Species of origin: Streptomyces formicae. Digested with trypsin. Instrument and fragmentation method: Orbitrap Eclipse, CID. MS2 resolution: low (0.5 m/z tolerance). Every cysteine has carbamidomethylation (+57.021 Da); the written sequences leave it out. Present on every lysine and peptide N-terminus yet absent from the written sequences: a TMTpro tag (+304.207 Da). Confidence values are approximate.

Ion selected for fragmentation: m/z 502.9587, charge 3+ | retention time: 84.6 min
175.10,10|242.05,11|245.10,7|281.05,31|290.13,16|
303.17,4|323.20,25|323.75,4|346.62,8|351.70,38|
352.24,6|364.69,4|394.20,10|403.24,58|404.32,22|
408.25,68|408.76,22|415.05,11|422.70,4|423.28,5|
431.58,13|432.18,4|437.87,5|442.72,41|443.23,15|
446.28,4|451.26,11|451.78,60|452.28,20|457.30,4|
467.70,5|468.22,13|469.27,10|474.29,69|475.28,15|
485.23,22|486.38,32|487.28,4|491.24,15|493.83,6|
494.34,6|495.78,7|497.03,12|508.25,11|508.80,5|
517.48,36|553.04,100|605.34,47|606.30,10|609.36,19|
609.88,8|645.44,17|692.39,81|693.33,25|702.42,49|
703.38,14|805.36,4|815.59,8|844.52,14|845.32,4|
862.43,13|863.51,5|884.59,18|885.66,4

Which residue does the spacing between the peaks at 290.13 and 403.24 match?
The difference is 113.11, which corresponds to leucine or isoleucine (L/I), residue mass 113.08.

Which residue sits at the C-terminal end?
Arginine, R.

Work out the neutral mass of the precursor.
It is 1505.854 Da, since (m/z − 1.00728) × 3 gives that value.

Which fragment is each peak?
175.10 [y1 +R], 290.13 [y2 +D], 403.24 [y3 +I], 474.29 [y4 +A], 605.34 [y5 +M], 303.17 [y5(2+)], 692.39 [y6 +S], 346.62 [y6(2+)], 805.36 [y7 +L], 862.43 [y8 +G], 495.78 [y9(2+) +Q], 645.44 [b3 +VIQ], 702.42 [b4 +G], 815.59 [b5 +L], 408.25 [b5(2+)], 451.78 [b6(2+) +S], 553.04 [b8(2+) +MA], 609.36 [b9(2+) +I], 457.30 [y4-NH3], 394.20 [y7-H2O(2+)], 422.70 [y8-H2O(2+)], 884.59 [b6-H2O], 442.72 [b6-H2O(2+)], 517.48 [b7(2+) or b2], 497.03 [p-H2O(3+)], 475.28 [y4+i], 606.30 [y5+i], 693.33 [y6+i], 703.38 [b4+i], 863.51 [y8+i], 885.66 [b6-H2O+i]

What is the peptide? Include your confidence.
{"VIQGLSMAIDR": "high"}